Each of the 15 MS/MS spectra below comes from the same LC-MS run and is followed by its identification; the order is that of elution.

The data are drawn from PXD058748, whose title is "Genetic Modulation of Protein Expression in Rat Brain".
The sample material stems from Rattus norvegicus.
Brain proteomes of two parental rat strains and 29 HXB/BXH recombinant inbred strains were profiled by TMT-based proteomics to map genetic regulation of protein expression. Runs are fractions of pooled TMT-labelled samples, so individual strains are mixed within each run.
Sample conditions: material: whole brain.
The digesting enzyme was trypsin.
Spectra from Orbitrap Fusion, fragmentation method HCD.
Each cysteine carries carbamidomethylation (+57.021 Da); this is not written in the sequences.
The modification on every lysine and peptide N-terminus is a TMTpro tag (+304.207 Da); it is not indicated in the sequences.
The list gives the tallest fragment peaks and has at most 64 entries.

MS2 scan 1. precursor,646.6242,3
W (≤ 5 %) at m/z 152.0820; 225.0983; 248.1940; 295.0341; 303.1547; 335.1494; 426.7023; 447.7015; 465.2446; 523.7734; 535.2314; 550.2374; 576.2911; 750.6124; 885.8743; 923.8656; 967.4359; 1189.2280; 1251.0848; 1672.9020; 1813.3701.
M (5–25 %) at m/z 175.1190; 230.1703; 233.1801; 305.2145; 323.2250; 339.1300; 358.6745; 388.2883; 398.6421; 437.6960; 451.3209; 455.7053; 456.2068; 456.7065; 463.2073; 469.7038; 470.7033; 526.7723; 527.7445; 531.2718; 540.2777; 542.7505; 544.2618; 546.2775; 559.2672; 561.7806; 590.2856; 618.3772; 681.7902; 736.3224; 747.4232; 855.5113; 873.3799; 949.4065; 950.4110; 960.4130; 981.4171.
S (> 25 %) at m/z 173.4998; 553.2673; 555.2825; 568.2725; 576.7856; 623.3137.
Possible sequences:
#1 CTGPEESHCLQCR (0.90)
Formula: C70[13C]7H125N23[15N]2O27S3
Mass error: -0.3 ppm
Cleavages seen: 9 of 12
Source protein: Protein disulfide isomerase Creld1 (Creld1, Q4V7F2)
Ion assignments: 175.1190 = y1, 305.2145 = cleaved tag, 335.1494 = y2, 463.2073 = y3, 465.2446 = b1, 559.2672 = y4-NH3, 576.2911 = y4, 623.3137 = b3, 681.7902 = b9^2, 736.3224 = y5, 873.3799 = y6, 960.4130 = y7

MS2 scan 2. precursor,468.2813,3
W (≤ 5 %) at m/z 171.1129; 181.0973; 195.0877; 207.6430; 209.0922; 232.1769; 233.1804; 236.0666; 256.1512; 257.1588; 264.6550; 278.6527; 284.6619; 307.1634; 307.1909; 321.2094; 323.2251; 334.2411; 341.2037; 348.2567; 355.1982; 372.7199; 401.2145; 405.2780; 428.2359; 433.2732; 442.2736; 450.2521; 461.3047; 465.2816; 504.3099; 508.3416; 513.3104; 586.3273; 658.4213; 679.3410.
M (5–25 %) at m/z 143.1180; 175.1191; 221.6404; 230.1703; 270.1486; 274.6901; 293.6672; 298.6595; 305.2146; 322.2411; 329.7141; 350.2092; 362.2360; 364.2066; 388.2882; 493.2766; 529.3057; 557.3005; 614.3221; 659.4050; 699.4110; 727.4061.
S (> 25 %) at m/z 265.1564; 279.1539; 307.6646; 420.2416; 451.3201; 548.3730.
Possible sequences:
#1 DHGLQPK (0.98)
Formula: C50[13C]14H105N13[15N]4O17
Mass error: -0.3 ppm
Cleavages seen: 6 of 6
Source protein: Solute carrier organic anion transporter family member 1C1 (Slco1c1, Q9EPZ7)
Ion assignments: 143.1180 = internal GL-CO, 171.1129 = internal GL, 195.0877 = internal HG, 270.1486 = b2-H2O^2, 274.6901 = y2^2, 279.1539 = b2^2, 298.6595 = b3-H2O^2, 305.2146 = cleaved tag, 307.6646 = b3^2, 355.1982 = b4-H2O^2, 364.2066 = b4^2, 420.2416 = b1, 428.2359 = b5^2, 451.3201 = y1, 529.3057 = a2, 548.3730 = y2, 557.3005 = b2, 586.3273 = a3, 614.3221 = b3, 658.4213 = y3-H2O, 659.4050 = y3-NH3, 699.4110 = a4, 727.4061 = b4

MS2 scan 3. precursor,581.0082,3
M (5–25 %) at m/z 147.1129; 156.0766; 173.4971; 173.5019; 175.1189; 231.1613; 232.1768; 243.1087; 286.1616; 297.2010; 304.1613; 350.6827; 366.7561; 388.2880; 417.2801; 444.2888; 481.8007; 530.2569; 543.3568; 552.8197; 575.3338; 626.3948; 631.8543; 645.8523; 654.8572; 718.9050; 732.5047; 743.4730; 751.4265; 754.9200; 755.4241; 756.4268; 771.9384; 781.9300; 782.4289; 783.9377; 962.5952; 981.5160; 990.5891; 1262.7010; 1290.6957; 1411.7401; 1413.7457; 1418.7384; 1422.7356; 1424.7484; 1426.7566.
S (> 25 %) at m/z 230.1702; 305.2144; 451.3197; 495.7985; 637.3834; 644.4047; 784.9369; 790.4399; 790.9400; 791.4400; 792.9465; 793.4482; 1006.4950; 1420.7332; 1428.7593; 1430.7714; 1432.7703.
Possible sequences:
#1 RVTVTENGEK (0.99)
Formula: C62[13C]14H131N17[15N]4O24
Mass error: +0.0 ppm
Cleavages seen: 5 of 9
Source protein: RCG32973 (Fbll1, A6HDI9)
Ion assignments: 231.1613 = b1^2, 305.2144 = cleaved tag, 451.3197 = y1, 495.7985 = b6^2, 543.3568 = b2-NH3, 552.8197 = b7^2, 575.3338 = p-NH3^3, 631.8543 = y9-H2O^2, 637.3834 = y3, 644.4047 = b3-NH3, 645.8523 = b9^2, 743.4730 = b4-NH3, 751.4265 = y4, 962.5952 = a6, 981.5160 = y6, 990.5891 = b6, 1262.7010 = y9-H2O, 1290.6957 = b9

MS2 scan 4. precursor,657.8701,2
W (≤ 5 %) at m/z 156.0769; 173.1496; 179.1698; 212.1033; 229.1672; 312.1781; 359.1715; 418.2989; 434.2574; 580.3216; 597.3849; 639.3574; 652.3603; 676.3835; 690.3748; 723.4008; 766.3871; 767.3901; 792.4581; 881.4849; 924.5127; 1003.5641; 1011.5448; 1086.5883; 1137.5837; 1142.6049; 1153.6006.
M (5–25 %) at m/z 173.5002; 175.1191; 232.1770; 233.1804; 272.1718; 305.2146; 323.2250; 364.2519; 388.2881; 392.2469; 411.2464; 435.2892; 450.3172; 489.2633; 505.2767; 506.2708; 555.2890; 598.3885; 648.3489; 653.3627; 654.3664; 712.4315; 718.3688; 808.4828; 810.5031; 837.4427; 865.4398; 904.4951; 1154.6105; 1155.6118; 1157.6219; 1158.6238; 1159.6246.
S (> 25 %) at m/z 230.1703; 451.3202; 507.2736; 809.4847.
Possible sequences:
#1 ELEVEVHR (0.90)
Formula: C51[13C]7H96N14[15N]2O18
Mass error: -0.6 ppm
Cleavages seen: 5 of 7
Source protein: PNMA family member 8B (Pnma8b, D3ZQN3)
Ion assignments: 175.1191 = y1, 305.2146 = cleaved tag, 312.1781 = y2, 411.2464 = y3, 434.2574 = b1, 639.3574 = y5, 676.3835 = b3, 881.4849 = y7, 904.4951 = b5, 1003.5641 = b6

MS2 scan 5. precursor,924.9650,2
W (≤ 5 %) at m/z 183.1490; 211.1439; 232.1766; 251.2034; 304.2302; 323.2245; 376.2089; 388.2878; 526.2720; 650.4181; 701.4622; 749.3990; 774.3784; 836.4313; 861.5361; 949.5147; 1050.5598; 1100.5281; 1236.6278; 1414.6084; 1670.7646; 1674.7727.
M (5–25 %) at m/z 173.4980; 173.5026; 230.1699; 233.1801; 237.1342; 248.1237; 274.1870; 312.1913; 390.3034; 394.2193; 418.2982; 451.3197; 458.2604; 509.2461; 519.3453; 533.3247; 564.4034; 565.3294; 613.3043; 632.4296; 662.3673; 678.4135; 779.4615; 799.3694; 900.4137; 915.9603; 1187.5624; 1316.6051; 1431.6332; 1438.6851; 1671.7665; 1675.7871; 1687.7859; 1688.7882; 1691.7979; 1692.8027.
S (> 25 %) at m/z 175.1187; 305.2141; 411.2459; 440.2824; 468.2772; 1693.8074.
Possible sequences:
#1 IDESSLTGESDHVR (0.99)
Formula: C70[13C]7H126N20[15N]2O30
Mass error: -1.7 ppm
Cleavages seen: 12 of 13
Source protein: Plasma membrane calcium-transporting ATPase 3 (Atp2b3, Q64568)
Ion assignments: 175.1187 = y1, 237.1342 = internal HV, 274.1870 = y2, 305.2141 = cleaved tag, 390.3034 = a1, 394.2193 = y3-NH3, 411.2459 = y3, 418.2982 = b1, 509.2461 = y4-NH3, 526.2720 = y4, 533.3247 = b2, 613.3043 = y5, 662.3673 = b3, 749.3990 = b4, 799.3694 = y7, 836.4313 = b5, 900.4137 = y8, 915.9603 = p-H2O^2, 949.5147 = b6, 1050.5598 = b7, 1100.5281 = y10, 1187.5624 = y11, 1236.6278 = b9, 1316.6051 = y12, 1414.6084 = y13-NH3, 1431.6332 = y13, 1438.6851 = b11

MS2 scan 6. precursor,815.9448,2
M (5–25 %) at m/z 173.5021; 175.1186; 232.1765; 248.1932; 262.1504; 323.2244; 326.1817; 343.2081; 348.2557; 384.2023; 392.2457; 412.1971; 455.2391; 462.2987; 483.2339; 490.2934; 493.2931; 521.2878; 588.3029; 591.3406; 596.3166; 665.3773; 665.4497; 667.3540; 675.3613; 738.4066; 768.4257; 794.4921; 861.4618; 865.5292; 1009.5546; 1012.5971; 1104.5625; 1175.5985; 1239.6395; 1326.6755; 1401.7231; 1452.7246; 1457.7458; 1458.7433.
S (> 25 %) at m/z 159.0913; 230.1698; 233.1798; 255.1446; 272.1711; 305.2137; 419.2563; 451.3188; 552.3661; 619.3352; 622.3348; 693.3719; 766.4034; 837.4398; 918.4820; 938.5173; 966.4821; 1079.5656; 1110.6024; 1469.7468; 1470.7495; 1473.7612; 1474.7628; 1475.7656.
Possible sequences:
#1 SETAPAGWALAPR (0.99)
Formula: C67[13C]7H116N18[15N]2O21
Mass error: -3.0 ppm
Cleavages seen: 11 of 12
Ion assignments: 159.0913 = imm. W, 175.1186 = y1, 255.1446 = y2-NH3, 272.1711 = y2, 305.2137 = cleaved tag, 326.1817 = y3-NH3, 343.2081 = y3, 392.2457 = b1, 412.1971 = internal PAGW, 483.2339 = internal PAGWA, 493.2931 = a2, 521.2878 = b2, 596.3166 = internal PAGWAL, 622.3348 = b3, 665.3773 = a4, 675.3613 = b4-H2O, 693.3719 = b4, 861.4618 = b6, 918.4820 = b7, 938.5173 = y9, 1009.5546 = y10, 1104.5625 = b8, 1110.6024 = y11, 1175.5985 = b9, 1239.6395 = y12

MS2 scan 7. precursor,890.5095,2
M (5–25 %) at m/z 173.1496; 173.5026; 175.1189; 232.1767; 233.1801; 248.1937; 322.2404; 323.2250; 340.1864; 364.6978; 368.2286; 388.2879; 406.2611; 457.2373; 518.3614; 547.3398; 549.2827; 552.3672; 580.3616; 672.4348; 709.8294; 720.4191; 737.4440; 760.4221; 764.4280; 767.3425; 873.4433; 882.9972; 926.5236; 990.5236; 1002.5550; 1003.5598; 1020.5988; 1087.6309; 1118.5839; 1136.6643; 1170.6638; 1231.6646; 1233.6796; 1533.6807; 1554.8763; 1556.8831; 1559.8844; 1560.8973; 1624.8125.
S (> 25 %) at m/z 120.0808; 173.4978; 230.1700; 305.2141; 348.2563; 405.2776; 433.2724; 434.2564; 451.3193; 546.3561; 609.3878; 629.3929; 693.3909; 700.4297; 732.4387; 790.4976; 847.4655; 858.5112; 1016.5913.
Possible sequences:
#1 QLM[+15.9949]APEPLEK (0.99)
Formula: C67[13C]14H136N14[15N]4O23S
Mass error: -3.0 ppm
Cleavages seen: 7 of 9
Source protein: Cytochrome c oxidase assembly protein COX19 (Cox19, D3ZIS5)
Ion assignments: 305.2141 = cleaved tag, 340.1864 = internal EPL, 405.2776 = a1, 433.2724 = b1, 451.3193 = y1, 518.3614 = a2, 546.3561 = b2, 580.3616 = y2, 629.3929 = b3-CH4SO, 693.3909 = b3, 700.4297 = b4-CH4SO, 764.4280 = b4, 790.4976 = y4, 858.5112 = p-CH4SO^2, 926.5236 = b6-CH4SO, 990.5236 = b6, 1016.5913 = y6, 1087.6309 = y7, 1136.6643 = b8-CH4SO, 1170.6638 = y8-CH4SO

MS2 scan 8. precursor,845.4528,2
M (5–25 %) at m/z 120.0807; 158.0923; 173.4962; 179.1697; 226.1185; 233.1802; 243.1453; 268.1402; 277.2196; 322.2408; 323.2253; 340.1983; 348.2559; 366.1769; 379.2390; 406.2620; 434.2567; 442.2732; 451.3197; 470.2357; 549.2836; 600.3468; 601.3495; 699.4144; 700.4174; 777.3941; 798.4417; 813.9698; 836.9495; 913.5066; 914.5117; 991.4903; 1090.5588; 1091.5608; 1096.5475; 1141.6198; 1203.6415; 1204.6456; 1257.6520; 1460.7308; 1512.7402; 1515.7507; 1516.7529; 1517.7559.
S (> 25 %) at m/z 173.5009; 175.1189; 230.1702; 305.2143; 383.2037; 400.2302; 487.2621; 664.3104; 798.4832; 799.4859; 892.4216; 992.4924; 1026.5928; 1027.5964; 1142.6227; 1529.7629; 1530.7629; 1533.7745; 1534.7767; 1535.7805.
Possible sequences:
#1 EDDLDVVLSPQR (0.99)
Formula: C66[13C]7H121N17[15N]2O26
Mass error: +0.3 ppm
Cleavages seen: 10 of 11
Source protein: Eukaryotic translation initiation factor 4E nuclear import factor 1 (Eif4enif1, A0A8I6A9M0)
Ion assignments: 158.0923 = y1-NH3, 175.1189 = y1, 305.2143 = cleaved tag, 383.2037 = y3-NH3, 400.2302 = y3, 406.2620 = a1, 434.2567 = b1, 470.2357 = y4-NH3, 487.2621 = y4, 549.2836 = b2, 600.3468 = y5, 664.3104 = b3, 699.4144 = y6, 777.3941 = b4, 798.4832 = y7, 892.4216 = b5, 913.5066 = y8, 991.4903 = b6, 1026.5928 = y9, 1090.5588 = b7, 1141.6198 = y10, 1203.6415 = b8, 1204.6456 = b8 13C

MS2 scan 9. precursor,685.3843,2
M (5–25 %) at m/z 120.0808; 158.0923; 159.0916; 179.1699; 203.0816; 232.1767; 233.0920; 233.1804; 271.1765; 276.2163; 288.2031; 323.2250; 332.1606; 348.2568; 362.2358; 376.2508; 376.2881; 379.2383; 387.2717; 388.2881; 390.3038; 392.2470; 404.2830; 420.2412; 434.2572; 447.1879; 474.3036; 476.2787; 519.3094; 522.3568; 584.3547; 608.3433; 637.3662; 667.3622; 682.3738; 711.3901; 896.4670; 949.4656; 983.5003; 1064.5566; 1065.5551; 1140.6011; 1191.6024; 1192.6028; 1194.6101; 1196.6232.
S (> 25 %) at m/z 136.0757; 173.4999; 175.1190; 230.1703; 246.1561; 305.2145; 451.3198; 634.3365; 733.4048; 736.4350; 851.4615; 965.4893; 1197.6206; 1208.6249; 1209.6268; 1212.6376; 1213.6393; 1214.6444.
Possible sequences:
#1 VDDVYSVLR (0.99)
Formula: C55[13C]7H101N13[15N]2O19
Mass error: -2.4 ppm
Cleavages seen: 8 of 8
Source protein: protein-serine/threonine phosphatase (Ctdsp1, A0A8I6ACZ1)
Ion assignments: 136.0757 = imm. Y, 158.0923 = y1-NH3, 175.1190 = y1, 271.1765 = y2-NH3, 288.2031 = y2, 305.2145 = cleaved tag, 376.2881 = a1, 387.2717 = y3, 404.2830 = b1, 474.3036 = y4, 519.3094 = b2, 634.3365 = b3, 637.3662 = y5, 733.4048 = b4, 736.4350 = y6, 851.4615 = y7, 896.4670 = b5, 949.4656 = y8-NH3, 965.4893 = b6-H2O, 983.5003 = b6, 1064.5566 = b7-H2O, 1065.5551 = b7-H2O 13C

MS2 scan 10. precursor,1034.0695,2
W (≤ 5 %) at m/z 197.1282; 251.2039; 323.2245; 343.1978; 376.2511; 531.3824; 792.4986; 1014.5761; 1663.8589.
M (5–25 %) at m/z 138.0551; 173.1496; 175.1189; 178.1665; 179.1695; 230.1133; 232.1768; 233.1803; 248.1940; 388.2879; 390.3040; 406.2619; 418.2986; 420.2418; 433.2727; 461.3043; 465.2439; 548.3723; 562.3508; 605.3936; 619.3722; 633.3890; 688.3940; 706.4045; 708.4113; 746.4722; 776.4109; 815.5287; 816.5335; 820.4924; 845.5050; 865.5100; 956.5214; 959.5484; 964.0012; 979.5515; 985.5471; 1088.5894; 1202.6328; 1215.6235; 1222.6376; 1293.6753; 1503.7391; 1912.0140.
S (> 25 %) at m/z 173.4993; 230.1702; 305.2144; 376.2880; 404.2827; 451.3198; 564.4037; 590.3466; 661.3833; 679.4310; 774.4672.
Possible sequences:
#1 VGEAIANENWDLK (0.99)
Formula: C80[13C]14H149N19[15N]4O28
Mass error: -2.4 ppm
Cleavages seen: 12 of 12
Source protein: Alpha-catulin (Ctnnal1, D4A739)
Ion assignments: 305.2144 = cleaved tag, 376.2880 = a1, 404.2827 = b1, 451.3198 = y1, 461.3043 = b2, 562.3508 = a3, 564.4037 = y2, 590.3466 = b3, 633.3890 = a4, 661.3833 = b4, 679.4310 = y3, 746.4722 = a5, 774.4672 = b5, 845.5050 = b6, 865.5100 = y4, 959.5484 = b7, 979.5515 = y5, 1088.5894 = b8, 1202.6328 = b9, 1222.6376 = y7, 1293.6753 = y8, 1503.7391 = b11, 1663.8589 = y12

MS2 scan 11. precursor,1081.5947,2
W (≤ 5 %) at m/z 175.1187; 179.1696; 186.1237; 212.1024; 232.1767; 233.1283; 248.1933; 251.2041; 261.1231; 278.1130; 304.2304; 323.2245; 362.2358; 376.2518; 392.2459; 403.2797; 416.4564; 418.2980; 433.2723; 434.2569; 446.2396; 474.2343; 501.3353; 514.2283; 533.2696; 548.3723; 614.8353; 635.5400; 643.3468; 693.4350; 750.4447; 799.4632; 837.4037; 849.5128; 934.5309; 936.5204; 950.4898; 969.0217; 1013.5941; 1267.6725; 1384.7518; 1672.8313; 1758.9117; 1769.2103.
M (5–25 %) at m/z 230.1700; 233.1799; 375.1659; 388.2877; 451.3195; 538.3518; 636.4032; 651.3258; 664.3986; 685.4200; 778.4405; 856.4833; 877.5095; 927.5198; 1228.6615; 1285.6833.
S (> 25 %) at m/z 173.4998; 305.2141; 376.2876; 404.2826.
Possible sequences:
#1 VPYNVGPGFAGNFSK (0.99)
Formula: C89[13C]14H154N20[15N]4O26
Mass error: -3.2 ppm
Cleavages seen: 12 of 14
Source protein: Glutamate carboxypeptidase 2 (Folh1, P70627)
Ion assignments: 212.1024 = internal GPG, 233.1283 = internal PY-CO, 261.1231 = internal PY, 278.1130 = internal YN, 305.2141 = cleaved tag, 375.1659 = internal PYN, 376.2876 = a1, 404.2826 = b1, 451.3195 = y1, 474.2343 = internal PYNV, 501.3353 = b2, 538.3518 = y2, 614.8353 = y9^2, 636.4032 = a3, 643.3468 = y10^2, 664.3986 = b3, 685.4200 = y3, 750.4447 = a4, 778.4405 = b4, 799.4632 = y4, 849.5128 = a5, 856.4833 = y5, 877.5095 = b5, 927.5198 = y6, 934.5309 = b6, 1228.6615 = y9, 1267.6725 = y10-H2O, 1285.6833 = y10, 1384.7518 = y11, 1758.9117 = y14

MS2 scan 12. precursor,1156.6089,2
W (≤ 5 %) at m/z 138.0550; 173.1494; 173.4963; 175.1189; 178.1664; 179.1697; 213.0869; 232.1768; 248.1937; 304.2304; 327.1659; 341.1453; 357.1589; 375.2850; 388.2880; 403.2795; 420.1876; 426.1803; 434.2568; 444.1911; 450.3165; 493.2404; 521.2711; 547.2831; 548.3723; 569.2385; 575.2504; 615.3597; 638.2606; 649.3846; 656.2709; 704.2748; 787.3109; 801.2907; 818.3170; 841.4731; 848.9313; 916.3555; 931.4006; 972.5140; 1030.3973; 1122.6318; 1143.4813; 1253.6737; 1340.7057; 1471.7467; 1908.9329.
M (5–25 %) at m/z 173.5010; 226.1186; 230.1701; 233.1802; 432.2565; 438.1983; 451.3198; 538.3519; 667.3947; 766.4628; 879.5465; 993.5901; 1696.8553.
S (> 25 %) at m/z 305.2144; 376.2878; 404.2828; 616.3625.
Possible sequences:
#1 VPDPQMSMENLVESK (0.99)
Formula: C87[13C]14H168N20[15N]4O32S2
Mass error: -0.7 ppm
Cleavages seen: 12 of 14
Source protein: Phosphatidylinositol 3-kinase catalytic subunit type 3 (Pik3c3, O88763)
Ion assignments: 213.0869 = internal PD, 226.1186 = internal PQ, 305.2144 = cleaved tag, 341.1453 = internal DPQ, 357.1589 = internal PQM, 376.2878 = a1, 404.2828 = b1, 438.1983 = internal PDPQ, 444.1911 = internal PQMS, 451.3198 = y1, 538.3519 = y2, 569.2385 = internal PDPQM, 616.3625 = b3, 649.3846 = y3-H2O, 656.2709 = internal PDPQMS, 667.3947 = y3, 704.2748 = internal PQMSME, 766.4628 = y4, 841.4731 = b5, 848.9313 = y12^2, 879.5465 = y5, 972.5140 = b6, 993.5901 = y6, 1122.6318 = y7, 1253.6737 = y8, 1340.7057 = y9, 1471.7467 = y10, 1696.8553 = y12, 1908.9329 = y14

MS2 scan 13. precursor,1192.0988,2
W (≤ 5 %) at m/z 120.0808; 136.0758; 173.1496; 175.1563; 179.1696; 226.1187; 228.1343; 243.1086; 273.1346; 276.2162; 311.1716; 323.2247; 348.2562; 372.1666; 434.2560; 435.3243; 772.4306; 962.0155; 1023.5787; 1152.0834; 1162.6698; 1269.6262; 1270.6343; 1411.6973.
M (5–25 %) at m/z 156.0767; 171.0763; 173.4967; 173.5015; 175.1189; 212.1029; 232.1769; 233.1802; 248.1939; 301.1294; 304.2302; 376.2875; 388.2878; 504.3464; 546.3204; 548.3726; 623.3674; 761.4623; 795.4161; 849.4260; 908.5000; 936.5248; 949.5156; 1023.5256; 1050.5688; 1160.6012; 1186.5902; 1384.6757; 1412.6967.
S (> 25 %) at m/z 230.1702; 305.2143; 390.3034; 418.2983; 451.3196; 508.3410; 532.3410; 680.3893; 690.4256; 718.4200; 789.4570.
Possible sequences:
#1 LNWAFNM[+15.9949]YDLDGDGK (0.99)
Formula: C95[13C]14H161N21[15N]4O32S
Mass error: +0.8 ppm
Cleavages seen: 14 of 14
Source protein: Visinin-like protein 1 (Vsnl1, P62762)
Ion assignments: 120.0808 = imm. F, 136.0758 = imm. Y, 273.1346 = internal NW-CO, 301.1294 = internal NW, 305.2143 = cleaved tag, 372.1666 = internal NWA, 390.3034 = a1, 418.2983 = b1, 451.3196 = y1, 504.3464 = a2, 508.3410 = y2, 532.3410 = b2, 623.3674 = y3, 680.3893 = y4, 690.4256 = a3, 718.4200 = b3, 761.4623 = a4, 772.4306 = b4-NH3, 789.4570 = b4, 795.4161 = y5, 908.5000 = y6, 936.5248 = b5, 1023.5256 = y7, 1050.5688 = b6, 1186.5902 = y8, 1269.6262 = y9-CH4SO, 1270.6343 = y9-CH4SO 13C, 1411.6973 = b9-CH4SO, 1412.6967 = b9-CH4SO 13C

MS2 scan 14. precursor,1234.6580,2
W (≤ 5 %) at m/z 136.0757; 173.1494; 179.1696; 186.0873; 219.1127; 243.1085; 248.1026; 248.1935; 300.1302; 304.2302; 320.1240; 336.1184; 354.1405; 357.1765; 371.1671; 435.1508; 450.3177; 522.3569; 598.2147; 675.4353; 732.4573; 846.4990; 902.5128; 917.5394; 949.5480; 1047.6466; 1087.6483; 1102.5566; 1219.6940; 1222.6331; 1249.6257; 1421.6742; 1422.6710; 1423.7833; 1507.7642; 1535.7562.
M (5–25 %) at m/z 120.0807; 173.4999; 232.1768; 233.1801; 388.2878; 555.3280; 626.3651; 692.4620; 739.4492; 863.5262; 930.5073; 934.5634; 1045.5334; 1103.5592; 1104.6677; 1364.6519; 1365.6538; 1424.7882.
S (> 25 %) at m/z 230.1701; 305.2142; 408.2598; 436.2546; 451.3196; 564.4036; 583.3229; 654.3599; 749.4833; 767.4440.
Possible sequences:
#1 MFAIYDGFDGLANGQIK (0.99)
Formula: C101[13C]14H176N22[15N]4O31S
Mass error: -2.1 ppm
Cleavages seen: 16 of 16
Source protein: ATP-dependent 6-phosphofructokinase, platelet type (Pfkp, P47860)
Ion assignments: 120.0807 = imm. F, 136.0757 = imm. Y, 186.0873 = internal AN, 219.1127 = internal FA, 243.1085 = internal ANG, 300.1302 = internal NGQ, 305.2142 = cleaved tag, 320.1240 = internal DGF, 336.1184 = internal YDG, 357.1765 = internal DGLA, 371.1671 = internal ANGQ, 408.2598 = a1, 435.1508 = internal DGFD, 436.2546 = b1, 451.3196 = y1, 555.3280 = a2, 564.4036 = y2, 583.3229 = b2, 626.3651 = a3, 654.3599 = b3, 675.4353 = y3-NH3, 692.4620 = y3, 732.4573 = y4-NH3, 739.4492 = a4, 749.4833 = y4, 767.4440 = b4, 846.4990 = y5-NH3, 863.5262 = y5, 902.5128 = a5, 917.5394 = y6-NH3, 930.5073 = b5, 934.5634 = y6, 1045.5334 = b6, 1047.6466 = y7, 1087.6483 = y8-NH3, 1102.5566 = b7, 1103.5592 = b7 13C, 1104.6677 = y8, 1219.6940 = y9, 1249.6257 = b8, 1364.6519 = b9, 1421.6742 = b10, 1422.6710 = b10 13C, 1423.7833 = y11, 1424.7882 = y11 13C

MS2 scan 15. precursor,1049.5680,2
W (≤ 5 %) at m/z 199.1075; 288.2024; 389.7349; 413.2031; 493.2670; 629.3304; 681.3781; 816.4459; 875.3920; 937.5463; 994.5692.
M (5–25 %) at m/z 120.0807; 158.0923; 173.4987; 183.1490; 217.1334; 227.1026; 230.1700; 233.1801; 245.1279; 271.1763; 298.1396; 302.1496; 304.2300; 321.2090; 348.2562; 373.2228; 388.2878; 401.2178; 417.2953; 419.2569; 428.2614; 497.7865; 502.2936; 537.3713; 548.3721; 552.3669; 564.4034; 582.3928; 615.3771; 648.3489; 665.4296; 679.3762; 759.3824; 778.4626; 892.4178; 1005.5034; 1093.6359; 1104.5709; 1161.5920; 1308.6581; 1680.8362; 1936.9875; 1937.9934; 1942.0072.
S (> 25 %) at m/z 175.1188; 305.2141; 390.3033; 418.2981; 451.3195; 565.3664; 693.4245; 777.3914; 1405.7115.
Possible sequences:
#1 LFQPFGVIDECTVLR (0.99)
Formula: C90[13C]7H153N21[15N]2O26S
Mass error: -1.9 ppm
Cleavages seen: 12 of 14
Source protein: CUGBP, Elav-like family member 5 (Celf5, D4A8V0)
Ion assignments: 120.0807 = imm. F, 158.0923 = y1-NH3, 175.1188 = y1, 217.1334 = internal PF-CO, 245.1279 = internal PF, 271.1763 = y2-NH3, 288.2024 = y2, 302.1496 = internal PFG, 305.2141 = cleaved tag, 390.3033 = a1, 401.2178 = internal PFGV, 418.2981 = b1, 537.3713 = a2, 565.3664 = b2, 629.3304 = internal PFGVID, 648.3489 = y5, 665.4296 = a3, 693.4245 = b3, 759.3824 = y6-H2O, 777.3914 = y6, 875.3920 = y7-NH3, 892.4178 = y7, 937.5463 = b5, 994.5692 = b6, 1005.5034 = y8, 1093.6359 = b7, 1104.5709 = y9, 1161.5920 = y10, 1308.6581 = y11, 1405.7115 = y12, 1680.8362 = y14